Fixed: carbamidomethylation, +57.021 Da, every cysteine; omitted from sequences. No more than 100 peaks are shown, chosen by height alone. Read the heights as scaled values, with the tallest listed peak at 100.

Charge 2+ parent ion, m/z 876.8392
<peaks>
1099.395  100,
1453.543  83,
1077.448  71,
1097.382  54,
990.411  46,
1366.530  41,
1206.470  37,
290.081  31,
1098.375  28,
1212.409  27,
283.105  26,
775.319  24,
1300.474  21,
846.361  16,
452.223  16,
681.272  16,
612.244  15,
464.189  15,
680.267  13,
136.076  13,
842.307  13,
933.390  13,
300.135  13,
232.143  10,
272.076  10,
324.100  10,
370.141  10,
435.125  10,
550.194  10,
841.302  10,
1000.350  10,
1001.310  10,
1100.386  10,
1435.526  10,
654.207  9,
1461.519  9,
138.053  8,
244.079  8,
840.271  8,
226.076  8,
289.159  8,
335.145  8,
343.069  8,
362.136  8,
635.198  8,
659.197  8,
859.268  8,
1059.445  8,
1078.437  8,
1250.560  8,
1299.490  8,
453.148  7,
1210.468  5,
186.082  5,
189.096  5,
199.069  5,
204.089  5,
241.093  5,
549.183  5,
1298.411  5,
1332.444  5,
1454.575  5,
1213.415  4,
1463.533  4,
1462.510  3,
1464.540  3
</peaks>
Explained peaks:
y2 +GR 232.143
y3 +G 289.159
y4 +Y 452.223
y5 +C 612.244
y6 +Y 775.319
y7 +A 846.361
y8 +S 933.390
y9 +G 990.411
y10 +S 1077.448
y11 +E 1206.470
y12 +C 1366.530
y13 +S 1453.543
b3 +NGQ 300.135
y10-H2O 1059.445
y13-H2O 1435.526
b3-NH3 283.105
b4-NH3 370.141
b6-NH3 659.197
int. CE 290.081
int. YC 324.100
immonium Y 136.076
Candidates:
1. NGQSCESGSAYCYGGR, 99%
Chemical formula: C68H101N23O28S2
Precursor mass error: +0.6 ppm
Bond coverage: 12 of 15
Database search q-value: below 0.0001
Measured neutral mass: 1751.664 Da
Order taken from the database: N1-Q3, G15-R16

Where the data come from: The sample derives from Sus scrofa domesticus. Experimental condition: material: spermatozoa. Proteins were subjected to digestion with trypsin. Which instrument? TripleTOF 5600.